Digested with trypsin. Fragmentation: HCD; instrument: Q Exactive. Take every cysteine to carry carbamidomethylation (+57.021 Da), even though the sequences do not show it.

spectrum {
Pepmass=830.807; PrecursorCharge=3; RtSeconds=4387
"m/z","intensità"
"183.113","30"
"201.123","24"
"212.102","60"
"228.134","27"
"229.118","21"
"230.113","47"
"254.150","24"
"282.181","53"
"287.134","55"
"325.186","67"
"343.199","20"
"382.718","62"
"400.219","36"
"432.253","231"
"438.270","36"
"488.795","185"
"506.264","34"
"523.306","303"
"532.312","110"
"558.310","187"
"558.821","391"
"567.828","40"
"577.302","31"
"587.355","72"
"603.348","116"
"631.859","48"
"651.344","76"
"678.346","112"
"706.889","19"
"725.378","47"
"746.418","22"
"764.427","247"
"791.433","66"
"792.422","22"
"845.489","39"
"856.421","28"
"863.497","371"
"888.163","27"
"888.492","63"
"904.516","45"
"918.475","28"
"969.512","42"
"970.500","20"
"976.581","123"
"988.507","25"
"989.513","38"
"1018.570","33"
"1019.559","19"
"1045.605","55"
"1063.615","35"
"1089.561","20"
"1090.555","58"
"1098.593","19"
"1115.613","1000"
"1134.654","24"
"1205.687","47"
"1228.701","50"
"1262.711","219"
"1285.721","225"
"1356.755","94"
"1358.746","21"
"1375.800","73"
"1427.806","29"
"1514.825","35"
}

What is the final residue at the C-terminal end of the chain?
It is lysine (K).

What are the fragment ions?
506.26: y4, 577.30: y5, 678.35: y6, 791.43: y7, 904.52: y8, 1115.61: y10, 558.31: y10^2, 1228.70: y11, 1285.72: y12, 1356.76: y13, 1514.83: y15, 651.34: b6, 764.43: b7, 382.72: b7^2, 863.50: b8, 432.25: b8^2, 976.58: b9, 488.80: b9^2, 1063.62: b10, 532.31: b10^2, 1134.65: b11, 567.83: b11^2, 1205.69: b12, 603.35: b12^2, 1262.71: b13, 631.86: b13^2, 1375.80: b14, 1098.59: y10-NH3, 746.42: b7-H2O, 845.49: b8-H2O, 1045.61: b10-H2O, 523.31: b10-H2O^2, 558.82: b11-H2O^2, 183.11: IS-H2O internal, 201.12: IS internal, 212.10: PN internal, 228.13: NL internal, 229.12: DI internal, 230.11: SAA internal, 287.13: SAAG internal, 325.19: IPN internal, 343.20: ISAA internal, 438.27: IPNL internal

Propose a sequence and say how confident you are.
1. HTILADIVISAAGIPNLITADMIK (confident)

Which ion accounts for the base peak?
m/z: 1115.613 | Ion: y10 | Description: the last 10 residues (PNLITADMIK), charge 1+

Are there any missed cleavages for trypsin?
Zero missed sites.